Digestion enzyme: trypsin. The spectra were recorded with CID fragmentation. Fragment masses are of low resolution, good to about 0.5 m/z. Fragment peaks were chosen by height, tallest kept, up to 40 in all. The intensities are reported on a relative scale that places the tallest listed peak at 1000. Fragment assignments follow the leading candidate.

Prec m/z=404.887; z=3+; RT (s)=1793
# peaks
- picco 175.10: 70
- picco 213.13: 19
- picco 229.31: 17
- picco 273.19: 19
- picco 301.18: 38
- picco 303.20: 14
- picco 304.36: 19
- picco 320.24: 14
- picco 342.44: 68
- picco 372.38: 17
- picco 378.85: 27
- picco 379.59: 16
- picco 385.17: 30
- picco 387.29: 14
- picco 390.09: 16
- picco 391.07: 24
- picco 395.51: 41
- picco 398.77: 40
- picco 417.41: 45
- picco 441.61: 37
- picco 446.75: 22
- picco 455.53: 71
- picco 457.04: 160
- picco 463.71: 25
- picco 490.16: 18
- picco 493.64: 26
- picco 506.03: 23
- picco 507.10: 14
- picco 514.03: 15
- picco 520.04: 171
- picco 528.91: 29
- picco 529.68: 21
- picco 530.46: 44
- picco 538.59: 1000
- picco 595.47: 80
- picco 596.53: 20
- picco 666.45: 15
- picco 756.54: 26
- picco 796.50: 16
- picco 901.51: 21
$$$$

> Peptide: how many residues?
Number of residues: 9.

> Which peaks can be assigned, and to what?
175.10 = y1; 417.41 = y3; 530.46 = y4; 756.54 = y6; 378.85 = y6++; 457.04 = y7++; 538.59 = y8++; 301.18 = b2; 342.44 = b5++; 796.50 = b6; 398.77 = b6++; 455.53 = b7++; 520.04 = b8++

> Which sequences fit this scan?
HYRPELLER (99%)